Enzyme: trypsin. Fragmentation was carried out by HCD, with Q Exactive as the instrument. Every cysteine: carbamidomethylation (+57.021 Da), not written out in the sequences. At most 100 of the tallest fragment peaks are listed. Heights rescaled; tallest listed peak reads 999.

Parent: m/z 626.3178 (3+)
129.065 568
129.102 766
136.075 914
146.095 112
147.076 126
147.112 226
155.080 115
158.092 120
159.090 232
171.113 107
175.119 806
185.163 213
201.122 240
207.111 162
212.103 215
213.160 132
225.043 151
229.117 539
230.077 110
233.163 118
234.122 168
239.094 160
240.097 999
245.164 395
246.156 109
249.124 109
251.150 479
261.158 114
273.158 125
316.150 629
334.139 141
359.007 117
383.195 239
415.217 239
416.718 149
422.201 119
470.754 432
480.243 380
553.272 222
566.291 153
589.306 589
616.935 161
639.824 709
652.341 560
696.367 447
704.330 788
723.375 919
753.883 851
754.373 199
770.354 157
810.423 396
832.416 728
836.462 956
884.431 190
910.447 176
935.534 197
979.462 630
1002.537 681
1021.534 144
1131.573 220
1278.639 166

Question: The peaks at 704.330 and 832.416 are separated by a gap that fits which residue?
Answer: The observed gap, 128.086, agrees with the residue mass of lysine (K), 128.095.

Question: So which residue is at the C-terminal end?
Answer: Arginine, R.

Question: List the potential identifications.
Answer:
- EQIDIFEGIKDSQAQR, probability 0.99

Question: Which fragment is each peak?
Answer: y1-NH3 at 158.092, y1 at 175.119, b2-H2O at 240.097, int. FEG at 334.139, y7^2 at 416.718, y10^2 at 566.291, y5 at 589.306, y11^2 at 639.824, y12^2 at 696.367, y6 at 704.330, y13^2 at 753.883, y14^2 at 810.423, y7 at 832.416, y9 at 1002.537, y10 at 1131.573, y11 at 1278.639

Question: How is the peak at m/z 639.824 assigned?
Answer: The signal at m/z 639.824 is annotated y11^2: the last 11 residues (FEGIKDSQAQR), charge 2+.

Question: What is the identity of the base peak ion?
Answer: At m/z 240.097 the ion is b2-H2O, which denotes the first 2 residues (EQ), charge 1+ after loss of water.